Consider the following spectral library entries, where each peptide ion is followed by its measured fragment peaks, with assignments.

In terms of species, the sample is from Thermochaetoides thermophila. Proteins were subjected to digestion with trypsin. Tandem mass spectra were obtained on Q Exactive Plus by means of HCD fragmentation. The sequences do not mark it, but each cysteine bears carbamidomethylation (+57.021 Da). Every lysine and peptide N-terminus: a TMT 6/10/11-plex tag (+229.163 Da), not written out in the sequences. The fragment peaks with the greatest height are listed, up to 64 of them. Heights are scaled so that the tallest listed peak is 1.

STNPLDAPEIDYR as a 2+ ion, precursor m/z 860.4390
```
    mz 136.075 intensity 0.03 imm(Y)
    mz 173.149 intensity 0.03
    mz 173.470 intensity 0.05
    mz 175.118 intensity 0.13 y1
    mz 221.094 intensity 0.03
    mz 227.102 intensity 0.04 PE internal
    mz 230.169 intensity 0.26 cleaved tag
    mz 248.180 intensity 0.06
    mz 289.207 intensity 0.03 a1
    mz 301.242 intensity 0.02
    mz 317.201 intensity 0.10 b1
    mz 321.155 intensity 0.05 y2-NH3
    mz 326.170 intensity 0.02 PLD internal
    mz 329.238 intensity 0.05
    mz 338.181 intensity 1.00 y2
    mz 376.274 intensity 0.05
    mz 390.253 intensity 0.02 a2
    mz 400.274 intensity 0.03
    mz 418.248 intensity 0.09 b2
    mz 429.231 intensity 0.03
    mz 453.208 intensity 0.02 y3
    mz 455.213 intensity 0.05 PEID internal
    mz 488.265 intensity 0.02
    mz 504.297 intensity 0.09 a3
    mz 532.291 intensity 0.33 b3
    mz 562.354 intensity 0.04
    mz 566.292 intensity 0.08 y4
    mz 609.273 intensity 0.04
    mz 629.341 intensity 0.03 b4
    mz 672.366 intensity 0.14
    mz 714.435 intensity 0.05 a5
    mz 742.429 intensity 0.09 b5
    mz 744.406 intensity 0.06
    mz 775.362 intensity 0.02 y6-NH3
    mz 792.388 intensity 0.10 y6
    mz 838.436 intensity 0.02
    mz 839.453 intensity 0.04
    mz 842.928 intensity 0.02
    mz 846.399 intensity 0.03 y7-NH3
    mz 851.430 intensity 0.07 precursor-H2O 2+
    mz 851.930 intensity 0.13 precursor-NH3 2+
    mz 856.453 intensity 0.04
    mz 857.455 intensity 0.74 b6
    mz 863.423 intensity 0.67 y7
    mz 928.491 intensity 0.27 b7
    mz 976.535 intensity 0.05
    mz 978.450 intensity 0.08 y8
    mz 985.994 intensity 0.02
    mz 1049.508 intensity 0.12
    mz 1059.513 intensity 0.03
    mz 1091.538 intensity 0.04 y9
    mz 1154.589 intensity 0.07 b9
    mz 1158.578 intensity 0.03
    mz 1188.586 intensity 0.22 y10
    mz 1302.630 intensity 0.06 y11
    mz 1365.669 intensity 0.02 b11-NH3
    mz 1382.695 intensity 0.23 b11
    mz 1391.698 intensity 0.04
    mz 1403.680 intensity 0.06 y12
    mz 1490.708 intensity 0.04
    mz 1562.752 intensity 0.07
    mz 1563.759 intensity 0.08
    mz 1564.761 intensity 0.10
    mz 1565.758 intensity 0.15
```
ID confidence: 99%

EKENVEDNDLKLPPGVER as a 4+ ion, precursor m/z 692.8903
```
    mz 149.534 intensity 0.06
    mz 149.540 intensity 0.08
    mz 149.547 intensity 0.16
    mz 149.553 intensity 0.29
    mz 149.561 intensity 0.25
    mz 149.567 intensity 0.17
    mz 149.573 intensity 0.09
    mz 173.464 intensity 0.15
    mz 175.118 intensity 0.42 y1
    mz 230.170 intensity 0.24 cleaved tag
    mz 248.180 intensity 0.18
    mz 376.274 intensity 0.07
    mz 423.259 intensity 0.12 b3 2+
    mz 480.244 intensity 0.06 PPGVE internal
    mz 480.280 intensity 0.11 b4 2+
    mz 515.817 intensity 0.10
    mz 521.281 intensity 0.39
    mz 529.814 intensity 0.13 b5 2+
    mz 557.302 intensity 0.08 y5
    mz 562.852 intensity 0.09 y8 2+
    mz 594.336 intensity 0.14 b6 2+
    mz 619.393 intensity 0.94 y9 2+
    mz 637.328 intensity 0.14 y6-NH3
    mz 651.349 intensity 0.07
    mz 651.849 intensity 0.44 b7 2+
    mz 654.355 intensity 0.64 y6
    mz 658.708 intensity 0.10
    mz 660.340 intensity 0.17
    mz 667.703 intensity 0.11
    mz 668.039 intensity 0.37 b11 3+
    mz 670.940 intensity 0.08
    mz 672.034 intensity 0.08
    mz 688.384 intensity 0.13 precursor-H2O 4+
    mz 688.635 intensity 0.38 precursor-NH3 4+
    mz 688.885 intensity 0.33 precursor-NH3 4+ isotope
    mz 696.400 intensity 0.15
    mz 705.396 intensity 0.14
    mz 705.733 intensity 0.67 b12 3+
    mz 733.929 intensity 0.41 y11 2+
    mz 757.875 intensity 0.07 b9-NH3 2+
    mz 765.885 intensity 0.11
    mz 766.384 intensity 1.00 b9 2+
    mz 767.454 intensity 0.13
    mz 768.444 intensity 0.06
    mz 789.441 intensity 0.06 b15 3+
    mz 791.440 intensity 0.12 y12 2+
    mz 822.465 intensity 0.07 b16 3+
    mz 822.928 intensity 0.09 b10 2+
    mz 847.126 intensity 0.17
    mz 855.961 intensity 0.15 y13 2+
    mz 865.139 intensity 0.11
    mz 865.471 intensity 0.24 b17 3+
    mz 870.807 intensity 0.29
    mz 871.141 intensity 0.81
    mz 905.492 intensity 0.06 y14 2+
    mz 922.992 intensity 0.07
    mz 924.497 intensity 0.07
    mz 962.516 intensity 0.10 y15 2+
    mz 979.531 intensity 0.10
    mz 981.037 intensity 0.14
    mz 1001.556 intensity 0.08 b11 2+
    mz 1058.101 intensity 0.13 b12 2+
    mz 1227.645 intensity 0.06
    mz 1230.660 intensity 0.13
```
ID confidence: 99%

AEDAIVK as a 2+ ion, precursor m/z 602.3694
```
    mz 110.071 intensity 0.06
    mz 116.624 intensity 0.03
    mz 133.042 intensity 0.03
    mz 136.075 intensity 0.04
    mz 167.092 intensity 0.08
    mz 173.149 intensity 0.03
    mz 173.465 intensity 0.28
    mz 173.474 intensity 0.05
    mz 175.118 intensity 0.08
    mz 176.159 intensity 0.04
    mz 230.170 intensity 0.55 cleaved tag
    mz 248.180 intensity 0.30
    mz 272.172 intensity 0.03
    mz 273.212 intensity 0.10 a1
    mz 288.202 intensity 0.11
    mz 301.207 intensity 0.15 b1
    mz 321.175 intensity 0.03
    mz 376.274 intensity 0.39 y1
    mz 397.567 intensity 0.03
    mz 397.595 intensity 0.03
    mz 402.253 intensity 0.05 a2
    mz 415.249 intensity 0.07
    mz 417.734 intensity 0.03
    mz 430.249 intensity 0.16 b2
    mz 433.297 intensity 0.07
    mz 475.342 intensity 0.26 y2
    mz 489.359 intensity 0.03
    mz 544.292 intensity 0.23
    mz 545.275 intensity 0.57 b3
    mz 580.360 intensity 0.10
    mz 588.427 intensity 0.07 y3
    mz 593.366 intensity 0.10 precursor-H2O 2+
    mz 594.858 intensity 0.03
    mz 616.314 intensity 0.22 b4
    mz 641.347 intensity 0.03
    mz 644.378 intensity 0.03
    mz 659.463 intensity 0.49 y4
    mz 701.402 intensity 0.07 a5
    mz 727.901 intensity 0.06
    mz 729.397 intensity 0.35 b5
    mz 739.934 intensity 0.03
    mz 742.403 intensity 0.04
    mz 746.697 intensity 0.04
    mz 748.941 intensity 0.06
    mz 749.443 intensity 0.09
    mz 760.369 intensity 0.06
    mz 774.488 intensity 0.15 y5
    mz 789.447 intensity 0.03
    mz 797.472 intensity 0.05
    mz 797.970 intensity 0.06
    mz 798.472 intensity 0.07
    mz 828.465 intensity 0.21 b6
    mz 846.474 intensity 0.07
    mz 903.533 intensity 0.15 y6
    mz 917.474 intensity 0.10
    mz 974.571 intensity 0.18
    mz 1010.573 intensity 0.04
    mz 1028.571 intensity 0.03
    mz 1029.579 intensity 0.04
    mz 1031.590 intensity 0.10
    mz 1045.607 intensity 0.22
    mz 1046.605 intensity 0.48
    mz 1048.616 intensity 0.54
    mz 1049.616 intensity 1.00
```
ID confidence: 99%

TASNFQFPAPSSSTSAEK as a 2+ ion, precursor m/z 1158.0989
```
    mz 113.947 intensity 0.03
    mz 138.054 intensity 0.05
    mz 143.407 intensity 0.04
    mz 173.149 intensity 0.03
    mz 173.464 intensity 0.27
    mz 173.473 intensity 0.08
    mz 230.170 intensity 0.39 cleaved tag
    mz 248.180 intensity 0.09
    mz 331.217 intensity 0.15 b1
    mz 374.259 intensity 0.05 a2
    mz 376.275 intensity 0.29 y1
    mz 402.254 intensity 0.13 b2
    mz 442.269 intensity 0.03
    mz 461.290 intensity 0.04 a3
    mz 489.285 intensity 0.12 b3
    mz 505.318 intensity 0.14 y2
    mz 575.336 intensity 0.04 a4
    mz 576.353 intensity 0.11 y3
    mz 603.329 intensity 0.34 b4
    mz 663.385 intensity 0.12 y4
    mz 672.021 intensity 0.03
    mz 722.403 intensity 0.21 a5
    mz 750.397 intensity 0.27 b5
    mz 764.434 intensity 0.10 y5
    mz 767.422 intensity 0.08
    mz 850.460 intensity 0.23 a6
    mz 860.435 intensity 0.04
    mz 861.430 intensity 0.05 b6-NH3
    mz 877.455 intensity 0.08
    mz 878.356 intensity 0.03
    mz 878.455 intensity 0.89 b6
    mz 896.431 intensity 0.03
    mz 915.409 intensity 0.04
    mz 938.497 intensity 0.09 y7
    mz 981.528 intensity 0.06
    mz 997.527 intensity 0.22 a7
    mz 1007.511 intensity 0.03 b7-H2O
    mz 1008.503 intensity 0.05 b7-NH3
    mz 1024.518 intensity 0.06
    mz 1025.523 intensity 0.76 b7
    mz 1104.572 intensity 0.05 b8-H2O
    mz 1121.584 intensity 0.04
    mz 1122.580 intensity 0.79 b8
    mz 1136.572 intensity 0.06
    mz 1140.582 intensity 0.05
    mz 1148.582 intensity 0.03
    mz 1149.094 intensity 0.06 precursor-H2O 2+
    mz 1149.587 intensity 0.27 precursor-NH3 2+
    mz 1165.616 intensity 0.06 a9
    mz 1186.498 intensity 0.03
    mz 1193.613 intensity 0.32 b9
    mz 1234.844 intensity 0.03
    mz 1252.562 intensity 0.03
    mz 1272.662 intensity 0.08 b10-H2O
    mz 1289.676 intensity 0.04
    mz 1290.670 intensity 1.00 b10
    mz 1419.733 intensity 0.03 y12-H2O
    mz 1437.744 intensity 0.22 y12
    mz 1464.745 intensity 0.03
    mz 1548.755 intensity 0.04
    mz 1565.798 intensity 0.03 y13
    mz 1826.911 intensity 0.03 y15
    mz 1928.623 intensity 0.03
    mz 1929.681 intensity 0.03
```
ID confidence: 99%